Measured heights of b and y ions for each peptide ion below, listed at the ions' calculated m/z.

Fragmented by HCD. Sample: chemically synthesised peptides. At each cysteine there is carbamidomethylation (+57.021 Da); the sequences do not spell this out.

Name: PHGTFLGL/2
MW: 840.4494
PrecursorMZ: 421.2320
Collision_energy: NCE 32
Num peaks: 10
132.102 100 y1
189.123 59 y2
235.119 29 b2
292.140 9 b3
302.207 2 y3
393.188 10 b4
540.257 45 b5
607.345 4 y6
653.341 11 b6
710.362 9 b7

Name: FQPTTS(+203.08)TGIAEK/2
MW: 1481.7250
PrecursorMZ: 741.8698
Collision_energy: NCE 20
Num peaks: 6
276.134 100 b2
347.193 2 y3
604.306 56 y10(2+)
668.336 1 y11(2+)
1009.505 1 y8
1207.605 72 y10

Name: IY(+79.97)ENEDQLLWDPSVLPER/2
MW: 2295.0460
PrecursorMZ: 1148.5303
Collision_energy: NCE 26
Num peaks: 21
175.119 4 y1
357.121 11 b2
401.214 59 y3
486.164 8 b3
514.298 37 y4
600.207 5 b4
700.399 2 y6
729.249 10 b5
797.452 100 y7
844.276 6 b6
912.479 68 y8
972.335 15 b7
1085.419 33 b8
1098.558 60 y9
1198.503 27 b9
1211.642 40 y10
1324.726 16 y11
1384.582 14 b10
1452.785 4 y12
1499.609 10 b11
1567.812 8 y13

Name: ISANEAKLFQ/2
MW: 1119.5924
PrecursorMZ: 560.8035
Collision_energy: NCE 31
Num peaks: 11
147.076 93 y1
201.123 56 b2
294.145 50 y2
504.261 49 y9(2+)
535.324 34 y4
606.361 73 y5
714.378 58 b7
735.404 50 y6
849.446 51 y7
920.484 67 y8
1007.516 100 y9

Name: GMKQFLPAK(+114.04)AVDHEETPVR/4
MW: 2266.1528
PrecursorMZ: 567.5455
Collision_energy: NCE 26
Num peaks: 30
175.119 2 y1
353.191 4 b6(2+)
371.240 3 y3
401.718 2 b7(2+)
434.220 3 y7(2+)
445.223 2 b4
465.572 3 y11(3+)
472.288 4 y4
491.733 2 y8(2+)
521.602 74 y13(3+)
541.267 3 y9(2+)
556.284 2 b14(3+)
558.305 4 b9(2+)
559.297 5 y14(3+)
576.786 15 y10(2+)
592.291 23 b5
601.330 4 y5
608.320 2 y15(3+)
693.704 7 y17(3+)
697.855 13 y11(2+)
698.354 6 b18(3+)
705.375 21 b6
730.373 5 y6
733.373 15 y12(2+)
781.900 100 y13(2+)
838.442 1 y14(2+)
867.432 2 y7
873.465 2 b8
982.459 1 y8
1152.564 1 y10

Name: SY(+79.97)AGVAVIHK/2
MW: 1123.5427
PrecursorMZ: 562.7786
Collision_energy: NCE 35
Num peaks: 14
147.113 25 y1
284.172 64 y2
331.069 100 b2
362.229 2 y7(2+)
397.256 25 y3
402.106 28 b3
459.128 21 b4
496.324 11 y4
558.196 2 b5
567.361 31 y5
629.233 5 b6
666.430 8 y6
723.451 29 y7
794.488 43 y8

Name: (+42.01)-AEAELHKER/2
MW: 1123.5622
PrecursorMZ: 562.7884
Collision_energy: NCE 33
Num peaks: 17
175.119 32 y1
243.098 76 b2
285.161 11 y4(2+)
304.162 31 y2
314.135 60 b3
341.703 19 y5(2+)
406.225 10 y6(2+)
432.257 56 y3
441.743 72 y7(2+)
443.177 40 b4
506.265 41 y8(2+)
569.315 100 y4
682.399 67 y5
811.442 57 y6
821.415 10 b7
882.479 52 y7
1011.522 9 y8

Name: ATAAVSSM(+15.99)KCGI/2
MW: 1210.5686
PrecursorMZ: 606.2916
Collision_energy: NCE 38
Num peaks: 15
132.102 8 y1
173.092 68 b2
189.123 11 y2
244.129 100 b3
315.166 100 b4
349.154 35 y3
414.235 8 b5
477.249 78 y4
624.284 22 y5
711.316 30 y6
735.334 14 b8
798.348 78 y7
897.417 22 y8
968.454 14 y9
1039.491 5 y10

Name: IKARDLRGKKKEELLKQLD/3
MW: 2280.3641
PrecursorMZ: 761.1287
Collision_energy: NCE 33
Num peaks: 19
134.045 15 y1
242.186 7 b2
247.129 11 y2
375.187 14 y3
427.272 4 b7(2+)
469.325 3 b4
503.282 13 y4
519.830 3 b9(2+)
583.878 6 b10(2+)
584.352 80 b5
616.366 3 y5
647.925 6 b11(2+)
712.446 10 b12(2+)
776.968 23 b13(2+)
833.510 30 b14(2+)
849.517 11 y14(2+)
890.052 72 b15(2+)
954.099 100 b16(2+)
1018.129 15 b17(2+)

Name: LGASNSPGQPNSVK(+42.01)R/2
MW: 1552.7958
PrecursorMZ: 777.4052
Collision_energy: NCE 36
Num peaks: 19
171.113 13 b2
175.119 10 y1
242.150 7 b3
329.182 3 b4
345.224 8 y2
443.225 2 b5
444.293 4 y3
512.780 6 y9(2+)
530.257 3 b6
531.325 6 y4
556.296 1 y10(2+)
645.368 3 y5
742.421 90 y6
870.479 6 y7
927.501 16 y8
1024.553 100 y9
1111.585 21 y10
1225.628 8 y11
1312.660 4 y12